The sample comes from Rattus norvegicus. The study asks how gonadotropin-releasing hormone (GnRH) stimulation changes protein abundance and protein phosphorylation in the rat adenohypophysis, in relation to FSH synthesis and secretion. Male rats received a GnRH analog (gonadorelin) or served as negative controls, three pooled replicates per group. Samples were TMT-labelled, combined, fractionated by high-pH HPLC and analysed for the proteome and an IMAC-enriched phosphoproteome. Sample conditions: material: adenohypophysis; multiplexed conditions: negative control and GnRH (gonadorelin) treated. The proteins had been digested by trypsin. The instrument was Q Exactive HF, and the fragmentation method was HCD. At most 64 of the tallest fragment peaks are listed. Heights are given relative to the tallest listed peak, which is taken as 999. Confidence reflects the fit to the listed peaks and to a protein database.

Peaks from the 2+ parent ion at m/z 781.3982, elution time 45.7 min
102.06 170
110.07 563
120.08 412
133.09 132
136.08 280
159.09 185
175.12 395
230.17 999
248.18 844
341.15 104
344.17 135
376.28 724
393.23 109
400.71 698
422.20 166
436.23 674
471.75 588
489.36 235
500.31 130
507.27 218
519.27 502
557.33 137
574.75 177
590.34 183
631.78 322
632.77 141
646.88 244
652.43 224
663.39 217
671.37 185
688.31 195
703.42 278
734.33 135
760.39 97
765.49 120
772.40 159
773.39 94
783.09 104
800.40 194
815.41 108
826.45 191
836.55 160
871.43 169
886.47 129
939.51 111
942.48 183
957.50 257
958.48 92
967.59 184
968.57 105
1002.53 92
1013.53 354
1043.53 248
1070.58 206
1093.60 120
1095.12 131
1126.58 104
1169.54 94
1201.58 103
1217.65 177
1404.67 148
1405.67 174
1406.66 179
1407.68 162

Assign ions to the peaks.
175.12 -> y1 +R, 519.27 -> y4 +SAW, 1169.54 -> y10, 393.23 -> b1 +(+229.16)-Y, 815.41 -> b5, 1043.53 -> b7 +LD, 1201.58 -> b9 +SA, 344.17 -> y2-NH3, 772.40 -> parent-H2O^2+, 120.08 -> immonium F, 136.08 -> immonium Y, 159.09 -> immonium W, 230.17 -> tag ion

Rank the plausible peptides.
(+229.16)-YSSTFLDSAWR
Match confidence: firm